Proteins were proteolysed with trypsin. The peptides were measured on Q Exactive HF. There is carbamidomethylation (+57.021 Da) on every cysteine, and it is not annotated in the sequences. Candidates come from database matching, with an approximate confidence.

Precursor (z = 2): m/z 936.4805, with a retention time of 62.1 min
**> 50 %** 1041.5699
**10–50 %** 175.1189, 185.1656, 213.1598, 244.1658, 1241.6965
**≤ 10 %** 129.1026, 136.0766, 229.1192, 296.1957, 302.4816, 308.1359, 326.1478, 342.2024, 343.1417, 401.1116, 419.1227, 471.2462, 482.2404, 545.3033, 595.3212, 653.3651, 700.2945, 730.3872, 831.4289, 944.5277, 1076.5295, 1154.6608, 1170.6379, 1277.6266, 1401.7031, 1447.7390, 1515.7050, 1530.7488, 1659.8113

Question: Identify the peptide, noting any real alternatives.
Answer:
- IVEECSLPLTGQGVVDR: 0.99

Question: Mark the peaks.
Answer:
* 175.1189 = y1
* 185.1656 = a2
* 213.1598 = b2
* 229.1192 = internal-VE
* 342.2024 = b3
* 401.1116 = internal-EEC-H2O
* 419.1227 = internal-EEC
* 471.2462 = b4
* 545.3033 = y5
* 700.2945 = b6-H2O
* 730.3872 = y7
* 831.4289 = y8
* 944.5277 = y9
* 1041.5699 = y10
* 1154.6608 = y11
* 1241.6965 = y12
* 1401.7031 = y13
* 1530.7488 = y14
* 1659.8113 = y15

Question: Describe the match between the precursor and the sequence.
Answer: Referenced to the computed m/z of 936.4802, the error is +0.3 ppm.

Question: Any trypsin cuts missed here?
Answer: Zero missed sites.